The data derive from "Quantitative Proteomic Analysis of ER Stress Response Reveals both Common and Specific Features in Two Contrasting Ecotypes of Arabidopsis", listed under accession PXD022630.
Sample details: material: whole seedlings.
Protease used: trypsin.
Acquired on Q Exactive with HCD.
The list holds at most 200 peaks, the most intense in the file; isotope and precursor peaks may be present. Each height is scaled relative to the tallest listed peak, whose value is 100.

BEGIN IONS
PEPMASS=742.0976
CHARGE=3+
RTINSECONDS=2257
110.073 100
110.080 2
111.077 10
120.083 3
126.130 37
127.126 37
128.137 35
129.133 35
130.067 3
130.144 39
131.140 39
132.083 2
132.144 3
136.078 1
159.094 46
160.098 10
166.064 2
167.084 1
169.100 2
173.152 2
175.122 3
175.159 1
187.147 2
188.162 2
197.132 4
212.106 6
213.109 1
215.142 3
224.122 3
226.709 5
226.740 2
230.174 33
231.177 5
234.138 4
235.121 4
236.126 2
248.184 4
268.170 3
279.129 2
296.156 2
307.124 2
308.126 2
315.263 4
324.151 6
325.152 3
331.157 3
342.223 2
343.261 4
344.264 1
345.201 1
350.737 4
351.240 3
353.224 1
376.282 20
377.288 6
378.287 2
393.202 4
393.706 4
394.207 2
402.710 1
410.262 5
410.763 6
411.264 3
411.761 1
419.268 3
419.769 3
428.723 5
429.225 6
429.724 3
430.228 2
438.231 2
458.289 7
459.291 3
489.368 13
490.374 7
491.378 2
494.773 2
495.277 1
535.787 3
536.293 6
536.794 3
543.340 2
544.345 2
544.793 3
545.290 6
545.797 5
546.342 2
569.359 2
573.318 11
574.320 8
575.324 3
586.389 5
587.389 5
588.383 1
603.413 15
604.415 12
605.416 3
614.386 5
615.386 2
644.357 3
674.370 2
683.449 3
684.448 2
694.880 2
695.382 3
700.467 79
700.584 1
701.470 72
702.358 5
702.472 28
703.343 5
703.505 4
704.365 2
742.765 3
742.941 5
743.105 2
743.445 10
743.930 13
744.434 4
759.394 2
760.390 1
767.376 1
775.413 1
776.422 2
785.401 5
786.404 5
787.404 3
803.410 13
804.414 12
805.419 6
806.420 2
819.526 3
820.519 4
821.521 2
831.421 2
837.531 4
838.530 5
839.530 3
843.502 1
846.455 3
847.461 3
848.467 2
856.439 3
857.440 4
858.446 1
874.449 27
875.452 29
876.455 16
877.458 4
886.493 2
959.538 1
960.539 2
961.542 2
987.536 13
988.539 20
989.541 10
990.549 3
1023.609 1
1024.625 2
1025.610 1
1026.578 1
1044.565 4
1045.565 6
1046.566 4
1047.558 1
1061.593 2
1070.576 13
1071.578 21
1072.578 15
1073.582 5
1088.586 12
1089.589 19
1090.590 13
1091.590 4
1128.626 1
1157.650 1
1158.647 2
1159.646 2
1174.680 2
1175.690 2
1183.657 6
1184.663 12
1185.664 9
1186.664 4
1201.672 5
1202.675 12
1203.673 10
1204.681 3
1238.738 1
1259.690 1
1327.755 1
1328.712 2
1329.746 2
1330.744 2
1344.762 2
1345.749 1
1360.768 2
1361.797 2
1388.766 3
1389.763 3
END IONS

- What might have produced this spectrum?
  (+229.16)-IDDETALTLWHPNLK(+229.16)
Probability: 99%

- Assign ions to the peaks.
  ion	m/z
imm H	110.07
y4+	700.47
y4+ M+1	701.47
imm W	159.09
reporter	131.14
reporter	130.14
reporter	126.13
reporter	127.13
reporter	129.13
reporter	128.14
whole tag	230.17
b6+ M+1	875.45
y4+ M+2	702.47
b6+	874.45
y1+	376.28
b6+ M+2	876.46
y3+	603.41
y2+	489.37
b8-H2O+	1070.58
b7+	987.54
b5+	803.41
b8+	1088.59
y3+ M+1	604.42
b5+ M+1	804.41
b3+	573.32
imm W M+1	160.10
imm H M+1	111.08
b3+ M+1	574.32
y2+ M+1	490.37
b2+	458.29
y1+ M+1	377.29
b9-H2O+	1183.66
int PN	212.11
b5+ M+2	805.42
int WH	324.15
b5-H2O+	785.40
b9+	1201.67
whole tag M+1	231.18
y3-NH3+	586.39
b4+	702.36
y4++	350.74
b1+	343.26
y5+	837.53
int LT-H2O	197.13
int HP	235.12
a1+	315.26
b6+ M+3	877.46
a6+	846.46
y3+ M+2	605.42
reporter M+1	132.14
y4++ M+1	351.24
b6-H2O+	856.44
a6+ M+1	847.46
int LT	215.14
y5++ M+1	419.77
b3+ M+2	575.32
y5++	419.27
b2+ M+1	459.29
int WH-CO	296.16
y2+ M+2	491.38
int LT-CO	187.15
b5+ M+3	806.42
y4-NH3++	342.22
y1+ M+2	378.29
int HP M+1	236.13
a4+	674.37
a6+ M+2	848.47
a7+	959.54
y6+	1023.61
b1+ M+1	344.26
int PN M+1	213.11
a5+	775.41

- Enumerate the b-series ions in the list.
  b1, b2, b3, b4, b5, b6, b7, b8 and b9.

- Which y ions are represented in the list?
  y1, y2, y3, y4, y5 and y6.

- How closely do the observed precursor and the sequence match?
  m/z (calc) = 742.0841; error = +18.2 ppm.

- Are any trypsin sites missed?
  It has none.